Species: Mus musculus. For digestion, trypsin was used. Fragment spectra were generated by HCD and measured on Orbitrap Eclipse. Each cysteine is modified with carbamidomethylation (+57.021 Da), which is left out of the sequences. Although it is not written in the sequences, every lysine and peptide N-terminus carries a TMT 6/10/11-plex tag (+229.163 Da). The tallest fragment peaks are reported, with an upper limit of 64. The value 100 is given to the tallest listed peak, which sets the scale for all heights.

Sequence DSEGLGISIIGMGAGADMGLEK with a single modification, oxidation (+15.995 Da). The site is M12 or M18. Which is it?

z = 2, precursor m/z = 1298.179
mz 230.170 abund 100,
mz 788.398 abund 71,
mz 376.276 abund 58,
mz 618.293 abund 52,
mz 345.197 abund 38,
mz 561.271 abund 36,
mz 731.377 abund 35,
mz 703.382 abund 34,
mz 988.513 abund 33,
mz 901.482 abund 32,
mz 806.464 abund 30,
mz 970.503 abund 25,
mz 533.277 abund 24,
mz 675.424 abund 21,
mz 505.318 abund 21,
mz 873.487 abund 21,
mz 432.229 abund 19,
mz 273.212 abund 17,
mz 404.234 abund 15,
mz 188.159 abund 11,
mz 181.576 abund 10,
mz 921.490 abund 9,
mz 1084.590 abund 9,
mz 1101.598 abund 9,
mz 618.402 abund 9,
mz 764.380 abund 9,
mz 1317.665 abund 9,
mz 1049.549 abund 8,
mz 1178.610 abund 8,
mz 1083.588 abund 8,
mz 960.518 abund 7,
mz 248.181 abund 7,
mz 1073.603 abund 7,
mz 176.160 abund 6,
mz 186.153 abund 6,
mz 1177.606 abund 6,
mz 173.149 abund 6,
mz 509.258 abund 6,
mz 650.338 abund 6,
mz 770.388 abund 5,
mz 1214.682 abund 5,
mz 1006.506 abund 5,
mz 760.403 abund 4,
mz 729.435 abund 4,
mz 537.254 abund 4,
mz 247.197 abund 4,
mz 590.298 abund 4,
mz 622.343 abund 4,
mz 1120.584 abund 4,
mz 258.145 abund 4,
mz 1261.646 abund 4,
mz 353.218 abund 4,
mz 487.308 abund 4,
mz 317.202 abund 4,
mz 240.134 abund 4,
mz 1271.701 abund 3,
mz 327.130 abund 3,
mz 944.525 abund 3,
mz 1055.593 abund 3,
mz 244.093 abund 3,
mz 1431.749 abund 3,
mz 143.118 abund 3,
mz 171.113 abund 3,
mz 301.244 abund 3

site: M12 | peptide: DSEGLGISIIGM[+15.9949]GAGADMGLEK. The evidence from y5 at 806.464, y6 at 921.490 and y8 at 1049.549 fits M12 and not M18.

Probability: 0.99
What each peak is:
internal GL-CO 143.118
internal GL 171.113
cleaved tag 230.170
internal GIS-H2O 240.134
internal GAD 244.093
internal GIS 258.145
a1 317.202
b1 345.197
y1 376.276
a2 404.234
b2 432.229
y2-H2O 487.308
y2 505.318
a3 533.277
b3 561.271
a4 590.298
b4 618.293
y3 618.402
y4 675.424
a5 703.382
b5 731.377
a6 760.403
b6-H2O 770.388
b6 788.398
y5 806.464
a7 873.487
b7 901.482
y6 921.490
a8 960.518
b8-H2O 970.503
b8 988.513
y8 1049.549
a9 1073.603
b9-H2O 1083.588
b9-H2O isotope 1084.590
b9 1101.598
y9 1120.584
y10 1177.606
y10 isotope 1178.610
b10 1214.682
b11 1271.701
y12-CH4SO 1317.665